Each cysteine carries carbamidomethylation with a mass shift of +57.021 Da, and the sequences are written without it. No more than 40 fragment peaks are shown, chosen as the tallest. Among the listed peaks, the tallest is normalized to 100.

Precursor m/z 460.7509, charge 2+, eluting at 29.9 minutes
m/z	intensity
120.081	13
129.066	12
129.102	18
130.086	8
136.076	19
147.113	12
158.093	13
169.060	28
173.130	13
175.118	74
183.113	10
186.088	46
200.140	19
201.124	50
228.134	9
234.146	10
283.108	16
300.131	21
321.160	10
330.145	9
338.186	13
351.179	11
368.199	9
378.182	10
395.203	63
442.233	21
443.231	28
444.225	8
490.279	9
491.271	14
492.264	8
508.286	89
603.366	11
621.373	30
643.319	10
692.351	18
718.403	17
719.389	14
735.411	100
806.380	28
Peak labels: 175.12 y1; 338.19 y2; 395.20 y3; 508.29 y4; 621.37 y5; 735.41 y6; 186.09 b2; 300.13 b3; 321.16 y2-17; 378.18 y3-17; 490.28 y4-18; 491.27 y4-17; 169.06 b2-17; 283.11 b3-17; 158.09 a2; 200.14 internal NI-28; 228.13 internal NI; 136.08 Imm-Y
Potential peptides:
  GQNILGYR (high)
Modifications: none
Molecular formula: C40H65N13O12
Order not shown by the fragments: G1-Q2

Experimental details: Conditions of this sample: organism: Paraescarpia echinospica with endosymbiont; material: trophosome; setting: deep-sea cold seep. Cleavage enzyme: trypsin. The measurements were made on LTQ Orbitrap.